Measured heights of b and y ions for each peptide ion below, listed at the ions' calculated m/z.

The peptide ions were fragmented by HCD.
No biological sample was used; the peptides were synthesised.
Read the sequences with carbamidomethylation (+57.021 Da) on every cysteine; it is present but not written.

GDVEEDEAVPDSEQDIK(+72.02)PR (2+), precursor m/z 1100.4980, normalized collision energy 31
(173.056 : 6)[b2] (175.119 : 46)[y1] (272.124 : 67)[b3] (272.172 : 168)[y2] (401.167 : 63)[b4] (472.288 : 112)[y3]
(530.209 : 29)[b5] (585.372 : 58)[y4] (645.236 : 38)[b6] (700.399 : 11)[y5] (774.279 : 85)[b7] (828.457 : 10)[y6]
(845.316 : 170)[b8] (944.384 : 79)[b9] (957.500 : 14)[y7] (964.916 : 3)[b17^2] (1044.532 : 88)[y8] (1156.464 : 7)[b11]
(1159.559 : 29)[y9] (1256.612 : 1000)[y10] (1355.680 : 65)[y11] (1426.717 : 31)[y12] (1500.597 : 18)[b14] (1555.760 : 32)[y13]
(1670.787 : 9)[y14]

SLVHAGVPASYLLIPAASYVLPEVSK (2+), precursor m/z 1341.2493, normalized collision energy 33
(147.113 : 70)[y1] (201.123 : 66)[b2] (234.145 : 143)[y2] (333.213 : 216)[y3] (437.251 : 348)[b4] (508.288 : 387)[b5]
(559.309 : 893)[y5] (565.309 : 726)[b6] (654.869 : 65)[b13^2] (664.378 : 1000)[b7] (672.393 : 350)[y6] (771.461 : 59)[y7]
(832.468 : 53)[b9] (919.500 : 47)[b10] (1021.556 : 55)[y9] (1082.563 : 109)[b11] (1092.594 : 54)[y10] (1195.647 : 247)[b12]
(1260.683 : 514)[y12] (1308.731 : 340)[b13] (1373.767 : 44)[y13] (1421.815 : 517)[b14]

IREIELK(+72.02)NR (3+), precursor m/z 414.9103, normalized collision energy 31
(135.600 : 2)[b2^2] (145.085 : 9)[y2^2] (175.119 : 198)[y1] (200.121 : 34)[b3^2] (245.143 : 103)[y3^2] (256.663 : 16)[b4^2]
(270.192 : 68)[b2] (289.162 : 681)[y2] (301.685 : 147)[y4^2] (321.184 : 61)[b5^2] (366.206 : 8)[y5^2] (399.235 : 348)[b3]
(477.785 : 10)[b7^2] (489.278 : 1000)[y3] (512.319 : 479)[b4] (565.320 : 76)[y8^2] (602.362 : 491)[y4] (641.362 : 708)[b5]
(731.405 : 93)[y5] (754.446 : 125)[b6] (954.562 : 3)[b7]

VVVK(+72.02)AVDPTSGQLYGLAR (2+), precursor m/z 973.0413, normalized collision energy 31
(175.119 : 196)[y1] (199.144 : 330)[b2] (246.156 : 101)[y2] (298.213 : 106)[b3] (359.240 : 21)[y3] (416.262 : 70)[y4]
(498.329 : 122)[b4] (569.366 : 223)[b5] (579.325 : 57)[y5] (581.814 : 10)[y11^2] (639.328 : 33)[y12^2] (668.434 : 44)[b6]
(692.409 : 61)[y6] (724.381 : 3)[y14^2] (783.461 : 8)[b7] (820.468 : 10)[y7] (824.439 : 9)[y15^2] (873.973 : 22)[y16^2]
(877.489 : 53)[y8] (923.507 : 2)[y17^2] (964.521 : 37)[y9] (981.562 : 12)[b9] (1065.569 : 35)[y10] (1068.594 : 2)[b10]
(1162.621 : 1000)[y11] (1277.648 : 307)[y12] (1376.717 : 211)[y13] (1447.754 : 241)[y14] (1647.870 : 37)[y15] (1746.938 : 4)[y16]

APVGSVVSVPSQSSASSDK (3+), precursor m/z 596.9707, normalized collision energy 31
(147.113 : 530)[y1] (169.097 : 139)[b2] (175.090 : 9)[y3^2] (254.124 : 77)[y5^2] (262.140 : 30)[y2] (268.166 : 143)[b3]
(325.187 : 20)[b4] (349.172 : 226)[y3] (412.219 : 99)[b5] (436.204 : 39)[y4] (497.228 : 1000)[y10^2] (507.241 : 124)[y5]
(511.287 : 180)[b6] (590.278 : 29)[y12^2] (594.273 : 172)[y6] (610.356 : 91)[b7] (681.305 : 425)[y7] (689.346 : 6)[y14^2]
(697.388 : 146)[b8] (761.373 : 57)[y16^2] (796.456 : 117)[b9] (809.364 : 98)[y8] (896.396 : 343)[y9] (993.448 : 645)[y10]
(1179.549 : 17)[y12]

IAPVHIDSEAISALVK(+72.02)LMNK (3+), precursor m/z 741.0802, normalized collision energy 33
(147.113 : 232)[y1] (185.128 : 255)[b2] (261.156 : 388)[y2] (392.196 : 323)[y3] (459.278 : 108)[y7^2] (481.751 : 68)[b9^2]
(505.280 : 297)[y4] (517.269 : 217)[b10^2] (518.309 : 89)[b5] (617.327 : 112)[b12^2] (631.393 : 110)[b6] (652.846 : 70)[b13^2]
(705.396 : 544)[y5] (709.388 : 224)[b14^2] (746.420 : 83)[b7] (804.465 : 534)[y6] (917.549 : 383)[y7] (962.494 : 373)[b9]
(988.586 : 254)[y8] (1033.531 : 1000)[b10] (1075.618 : 478)[y9] (1146.615 : 114)[b11] (1516.837 : 108)[b15]

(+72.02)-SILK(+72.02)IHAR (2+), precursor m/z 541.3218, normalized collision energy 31
(160.060 : 96)[b1] (175.119 : 917)[y1] (246.156 : 148)[y2] (273.145 : 597)[b2] (348.711 : 217)[y5^2] (383.215 : 843)[y3]
(386.229 : 202)[b3] (405.253 : 326)[y6^2] (496.299 : 1000)[y4] (696.415 : 806)[y5] (699.429 : 88)[b5] (809.499 : 757)[y6]
(907.525 : 59)[b7] (922.583 : 25)[y7]

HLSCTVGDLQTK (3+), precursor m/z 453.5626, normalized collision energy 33
(147.113 : 1000)[y1] (245.155 : 27)[y4^2] (248.160 : 302)[y2] (251.150 : 701)[b2] (300.134 : 57)[b5^2] (302.669 : 28)[y5^2]
(338.182 : 456)[b3] (376.219 : 123)[y3] (489.303 : 292)[y4] (498.213 : 200)[b4] (599.261 : 335)[b5] (604.330 : 95)[y5]
(661.352 : 976)[y6] (760.420 : 113)[y7] (1021.498 : 43)[y9]

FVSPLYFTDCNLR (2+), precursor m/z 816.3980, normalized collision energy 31
(175.119 : 953)[y1] (247.144 : 813)[b2] (334.176 : 217)[b3] (402.246 : 92)[y3] (431.229 : 88)[b4] (544.313 : 105)[b5]
(562.277 : 382)[y4] (649.814 : 240)[y10^2] (677.304 : 117)[y5] (693.330 : 66)[y11^2] (778.351 : 544)[y6] (925.420 : 797)[y7]
(1070.519 : 180)[b9] (1088.483 : 1000)[y8] (1201.567 : 147)[y9] (1298.620 : 708)[y10] (1385.652 : 324)[y11]

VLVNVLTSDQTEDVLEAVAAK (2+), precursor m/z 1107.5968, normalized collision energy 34
(147.113 : 454)[y1] (213.160 : 1000)[b2] (289.187 : 383)[y3] (312.228 : 202)[b3] (426.271 : 896)[b4] (459.293 : 339)[y5]
(525.340 : 442)[b5] (701.419 : 302)[y7] (1475.722 : 406)[y14] (1576.770 : 406)[y15]

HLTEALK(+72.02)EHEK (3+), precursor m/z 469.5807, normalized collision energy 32
(147.113 : 1000)[y1] (207.111 : 34)[y3^2] (251.150 : 698)[b2] (276.155 : 176)[y2] (352.198 : 34)[b3] (371.690 : 239)[y5^2]
(413.214 : 272)[y3] (428.232 : 242)[y6^2] (433.243 : 5)[b7^2] (463.751 : 59)[y7^2] (481.241 : 277)[b4] (542.257 : 344)[y4]
(552.278 : 559)[b5] (566.293 : 46)[b9^2] (578.796 : 116)[y9^2] (630.815 : 11)[b10^2] (635.338 : 61)[y10^2] (665.362 : 176)[b6]
(742.373 : 441)[y5] (855.457 : 167)[y6] (926.494 : 54)[y7] (994.520 : 27)[b8] (1055.537 : 27)[y8]

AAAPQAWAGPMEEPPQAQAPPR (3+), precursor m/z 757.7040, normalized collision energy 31
(143.081 : 92)[b2] (175.119 : 100)[y1] (214.119 : 54)[b3] (272.172 : 64)[y2] (311.171 : 29)[b4] (320.182 : 3)[y6^2]
(369.224 : 340)[y3] (432.738 : 153)[y8^2] (439.230 : 56)[b5] (440.262 : 124)[y4] (481.264 : 1000)[y9^2] (510.267 : 81)[b6]
(568.320 : 145)[y5] (639.357 : 100)[y6] (696.346 : 122)[b7] (724.354 : 11)[y13^2] (752.864 : 5)[y14^2] (767.383 : 127)[b8]
(824.405 : 81)[b9] (864.469 : 317)[y8] (961.521 : 566)[y9] (1052.498 : 32)[b11] (1065.015 : 13)[y20^2] (1181.541 : 21)[b12]
(1219.607 : 30)[y11] (1310.583 : 50)[b13] (1350.647 : 11)[y12] (1447.700 : 9)[y13] (1504.721 : 11)[y14]

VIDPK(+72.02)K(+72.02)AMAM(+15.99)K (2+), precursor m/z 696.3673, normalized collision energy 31
(147.113 : 610)[y1] (213.160 : 535)[b2] (294.148 : 134)[y2] (313.181 : 61)[b5^2] (328.187 : 320)[b3] (365.185 : 108)[y3]
(484.251 : 89)[y7^2] (496.226 : 186)[y4] (532.778 : 1000)[y8^2] (567.263 : 261)[y5] (590.291 : 261)[y9^2] (625.356 : 28)[b5]
(646.833 : 25)[y10^2] (767.379 : 225)[y6] (825.472 : 38)[b6] (896.509 : 33)[b7] (967.495 : 139)[y7] (1064.548 : 644)[y8]
(1179.575 : 640)[y9] (1292.659 : 10)[y10]

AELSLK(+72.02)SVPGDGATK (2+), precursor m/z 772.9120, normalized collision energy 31
(147.113 : 109)[y1] (201.087 : 290)[b2] (248.160 : 38)[y2] (314.171 : 107)[b3] (319.198 : 46)[y3] (376.219 : 126)[y4]
(401.203 : 204)[b4] (416.214 : 4)[y9^2] (450.755 : 5)[b8^2] (491.246 : 12)[y5] (514.287 : 84)[b5] (516.272 : 21)[y10^2]
(548.267 : 50)[y6] (572.814 : 7)[y11^2] (613.817 : 4)[b12^2] (645.320 : 1000)[y7] (672.872 : 16)[y13^2] (714.403 : 47)[b6]
(737.393 : 2)[y14^2] (744.389 : 173)[y8] (831.421 : 395)[y9] (900.504 : 1)[b8] (997.556 : 3)[b9] (1031.537 : 271)[y10]
(1144.621 : 40)[y11] (1231.653 : 99)[y12] (1344.737 : 10)[y13]